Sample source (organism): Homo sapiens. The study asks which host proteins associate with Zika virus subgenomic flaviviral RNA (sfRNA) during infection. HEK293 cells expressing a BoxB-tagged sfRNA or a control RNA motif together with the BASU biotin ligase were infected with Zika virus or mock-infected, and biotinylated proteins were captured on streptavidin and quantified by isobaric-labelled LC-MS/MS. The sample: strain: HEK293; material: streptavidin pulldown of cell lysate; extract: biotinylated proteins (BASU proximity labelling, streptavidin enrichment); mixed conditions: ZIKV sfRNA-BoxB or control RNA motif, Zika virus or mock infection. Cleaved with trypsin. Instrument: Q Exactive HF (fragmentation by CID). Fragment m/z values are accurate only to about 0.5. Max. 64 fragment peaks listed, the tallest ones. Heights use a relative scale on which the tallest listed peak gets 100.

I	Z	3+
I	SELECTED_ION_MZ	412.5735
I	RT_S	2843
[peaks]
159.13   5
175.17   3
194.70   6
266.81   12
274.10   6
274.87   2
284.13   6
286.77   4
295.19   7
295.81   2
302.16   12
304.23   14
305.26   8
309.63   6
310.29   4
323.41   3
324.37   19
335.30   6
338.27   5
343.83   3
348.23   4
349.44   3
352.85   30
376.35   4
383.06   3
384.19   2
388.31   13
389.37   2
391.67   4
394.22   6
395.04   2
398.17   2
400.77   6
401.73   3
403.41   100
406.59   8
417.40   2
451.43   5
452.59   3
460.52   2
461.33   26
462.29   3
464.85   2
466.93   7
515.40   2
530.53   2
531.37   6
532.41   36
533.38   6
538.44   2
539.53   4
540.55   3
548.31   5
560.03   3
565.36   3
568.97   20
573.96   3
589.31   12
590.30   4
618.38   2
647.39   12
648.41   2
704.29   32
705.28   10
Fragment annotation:
403.41,y3
532.41,b2
704.29,y5
352.85,y5(2+)
568.97,y6(2+)
324.37,b3(2+)
304.23,y2
589.31,y4
647.39,b3
266.81,b2(2+)
705.28,y5 isotope
406.59,prec-H2O(3+)
295.19,y4(2+)
533.38,b2 isotope
159.13,Imm-W
590.30,y4 isotope
175.17,y1
648.41,b3 isotope
515.40,b2-NH3
Putative peptide: VK(tmtpro)DWVER
Reliability: 0.99
Monoisotopic mass: 1234.6995 Da | Precursor error: -0.6 ppm | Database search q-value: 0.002 | Observed mass: 1234.699 Da